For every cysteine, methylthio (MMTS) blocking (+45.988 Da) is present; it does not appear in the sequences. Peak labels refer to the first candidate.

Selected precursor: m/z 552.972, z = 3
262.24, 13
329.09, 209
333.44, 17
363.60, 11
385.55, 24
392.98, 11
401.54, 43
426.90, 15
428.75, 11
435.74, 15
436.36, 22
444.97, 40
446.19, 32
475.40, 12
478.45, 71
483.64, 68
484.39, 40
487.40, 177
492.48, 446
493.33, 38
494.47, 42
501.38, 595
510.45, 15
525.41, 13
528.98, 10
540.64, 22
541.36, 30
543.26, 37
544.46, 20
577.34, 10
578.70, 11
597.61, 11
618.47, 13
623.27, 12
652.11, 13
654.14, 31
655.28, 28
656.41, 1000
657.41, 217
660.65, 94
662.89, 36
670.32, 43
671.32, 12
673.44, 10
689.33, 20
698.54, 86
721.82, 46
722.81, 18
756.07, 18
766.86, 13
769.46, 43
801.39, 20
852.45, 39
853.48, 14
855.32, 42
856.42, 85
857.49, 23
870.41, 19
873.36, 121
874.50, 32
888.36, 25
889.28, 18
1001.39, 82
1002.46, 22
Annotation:
656.41: y6
329.09: y6²⁺
769.46: y7 +I
856.42: y8 +S
494.47: y9²⁺ +M
484.39: b5
670.32: b7 +GE
801.39: b8 +M
888.36: b9 +S
444.97: b9²⁺
1001.39: b10 +I
501.38: b10²⁺
662.89: b13²⁺ +PLL
698.54: b14²⁺ +A
492.48: b10-H2O²⁺
657.41: y6 isotope
671.32: b7 isotope
857.49: y8 isotope
889.28: b9 isotope
1002.46: b10 isotope
Top candidate: KQGGLGEMSIPLLADK [firm, 99%]
Matched intensity: 70%
Bonds covered: 7 of 15
Protein: thioredoxin-dependent peroxiredoxin (BEMITA_LOCUS5093, A0A9P0CB07)
Protein's organism: Bemisia tabaci
Neutral mass: 1655.894 Da
Residues whose order the peaks leave open: K1-L5, G6-E7, P11-L13, D15-K16

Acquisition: Species sampled: Bemisia tabaci. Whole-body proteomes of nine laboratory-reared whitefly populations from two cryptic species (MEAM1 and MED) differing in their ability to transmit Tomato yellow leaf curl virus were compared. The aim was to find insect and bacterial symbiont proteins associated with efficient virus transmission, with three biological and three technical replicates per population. Recorded for this sample: material: whole adult insects; medium: cotton seedlings. Proteolysis: trypsin. Run on LTQ Orbitrap Velos. MS2 resolution: low (0.5 m/z tolerance).